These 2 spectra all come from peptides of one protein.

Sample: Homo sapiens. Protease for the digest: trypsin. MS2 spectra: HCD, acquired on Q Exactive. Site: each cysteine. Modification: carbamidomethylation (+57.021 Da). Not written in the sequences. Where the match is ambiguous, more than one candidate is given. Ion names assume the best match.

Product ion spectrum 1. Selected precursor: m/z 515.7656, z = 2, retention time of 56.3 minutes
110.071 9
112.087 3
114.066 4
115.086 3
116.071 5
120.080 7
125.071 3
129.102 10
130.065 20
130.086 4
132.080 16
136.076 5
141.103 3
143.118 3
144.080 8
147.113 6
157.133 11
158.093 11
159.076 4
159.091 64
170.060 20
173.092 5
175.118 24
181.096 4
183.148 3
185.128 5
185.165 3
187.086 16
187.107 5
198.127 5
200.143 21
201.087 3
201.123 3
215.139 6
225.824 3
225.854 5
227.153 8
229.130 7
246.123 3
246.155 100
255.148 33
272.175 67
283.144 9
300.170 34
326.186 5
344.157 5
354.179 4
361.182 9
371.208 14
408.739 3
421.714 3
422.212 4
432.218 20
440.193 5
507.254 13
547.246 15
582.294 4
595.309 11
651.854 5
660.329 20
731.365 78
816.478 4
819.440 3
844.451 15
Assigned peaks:
246.16 y2
731.37 y7
272.18 a2
159.09 immonium W
300.17 b2
175.12 y1
432.22 y4
660.33 y6
844.45 y8
547.25 y5
371.21 b3
507.25 p-NH3^2
157.13 internal-LA-CO
158.09 y1-NH3
361.18 y3
229.13 y2-NH3
344.16 y3-NH3
185.13 internal-LA
112.09 immonium R-NH3
Peptide call: WLAIDAN(deam)AR (prob. 99%)

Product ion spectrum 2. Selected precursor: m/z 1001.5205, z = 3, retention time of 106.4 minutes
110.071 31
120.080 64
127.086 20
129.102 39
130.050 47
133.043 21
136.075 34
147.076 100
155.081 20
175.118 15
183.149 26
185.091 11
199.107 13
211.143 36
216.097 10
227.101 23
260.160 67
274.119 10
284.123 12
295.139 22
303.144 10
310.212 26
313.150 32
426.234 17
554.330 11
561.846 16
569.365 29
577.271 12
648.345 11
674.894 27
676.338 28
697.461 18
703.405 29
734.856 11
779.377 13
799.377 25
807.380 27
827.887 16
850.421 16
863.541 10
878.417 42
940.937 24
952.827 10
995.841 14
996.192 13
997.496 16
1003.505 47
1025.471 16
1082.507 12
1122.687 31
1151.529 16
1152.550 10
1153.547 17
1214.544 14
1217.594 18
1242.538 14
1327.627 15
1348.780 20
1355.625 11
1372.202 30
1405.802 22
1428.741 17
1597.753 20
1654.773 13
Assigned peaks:
147.08 y1
260.16 y2
120.08 immonium F
130.05 y1-NH3
878.42 b8
211.14 internal-PL
136.08 immonium Y
313.15 internal-PSQ
1122.69 y10
1372.20 b25^2
703.41 y13^2
569.37 y5
676.34 b6
674.89 y12^2
807.38 b7
183.15 internal-PL-CO
310.21 internal-PLV
799.38 b14^2
940.94 b17^2
227.10 internal-PE
295.14 internal-PSQ-H2O
1405.80 y13
133.04 immonium C(cam)
127.09 internal-GP-CO
155.08 internal-GP
1597.75 b14
1348.78 y12
1217.59 b22^2
697.46 y6
1428.74 b26^2
426.23 internal-PSQL
1153.55 b21^2
827.89 b15^2
850.42 a8
561.85 y10^2
1327.63 a12
995.84 p-NH3^3
1242.54 b11
1214.54 a11
1654.77 b15
199.11 internal-PE-CO
1082.51 b10
284.12 internal-EGP
577.27 b5
554.33 internal-PSQLK
648.35 a6
1355.63 b12
734.86 b13^2
185.09 internal-PS
216.10 internal-SQ
303.14 b2-NH3
274.12 internal-CI
Peptide call: YRDAAVMAFGCILEGPEPSQLKPLVIQ (prob. 99%)

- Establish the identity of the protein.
  Importin subunit beta-1 (KPNB1, Q14974).

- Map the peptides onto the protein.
  WLAIDANAR (80-88), YRDAAVMAFGCILEGPEPSQLKPLVIQ (382-408).

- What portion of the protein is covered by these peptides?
  36 of 876 residues; coverage 4%.